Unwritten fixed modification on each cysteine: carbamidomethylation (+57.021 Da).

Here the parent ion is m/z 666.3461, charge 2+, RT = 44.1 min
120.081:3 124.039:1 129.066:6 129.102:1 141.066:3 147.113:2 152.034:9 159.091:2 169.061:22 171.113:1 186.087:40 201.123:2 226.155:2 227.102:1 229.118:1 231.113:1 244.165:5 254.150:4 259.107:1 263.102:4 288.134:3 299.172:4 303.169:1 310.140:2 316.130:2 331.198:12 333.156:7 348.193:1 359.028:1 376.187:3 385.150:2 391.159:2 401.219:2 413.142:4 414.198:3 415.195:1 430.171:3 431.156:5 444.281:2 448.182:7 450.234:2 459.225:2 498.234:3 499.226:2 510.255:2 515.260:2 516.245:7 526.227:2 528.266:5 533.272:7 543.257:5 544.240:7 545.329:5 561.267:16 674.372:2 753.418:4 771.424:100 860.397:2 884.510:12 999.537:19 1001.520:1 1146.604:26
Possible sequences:
  GQFN(+0.98)IPETLSPK	0.99
Mods: deamidation on N4
Calculated mass: 1330.6769 Da
Backbone bonds with an ion: 10 of 11
Species: Homo sapiens
Order not shown by the fragments: G1-Q2
Peak annotations: 771.424 y_7, 186.087 b_2, 1146.604 y_10, 169.061 b_2-NH3, 999.537 y_9, 561.267 b_5, 331.198 y_3, 884.510 y_8, 448.182 b_4, 333.156 b_3, 544.240 b_5-NH3, 533.272 a_5, 244.165 y_2, 431.156 b_4-NH3, 528.266 int PETLS, 545.329 y_5, 543.257 b_5-H2O, 263.102 int FN(+0.98), 753.418 y_7-H2O, 430.171 b_4-H2O, 376.187 int FN(+0.98)I, 120.081 imm F, 674.372 y_6, 391.159 int QFN(+0.98), 147.113 y_1, 201.123 int LS, 226.155 y_2-H2O, 316.130 b_3-NH3, 444.281 y_4, 229.118 int N(+0.98)I, 129.102 y_1-H2O, 227.102 int PE

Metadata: Sample source (organism): Homo sapiens. The proteins had been digested by trypsin. Precursor fragmentation: HCD.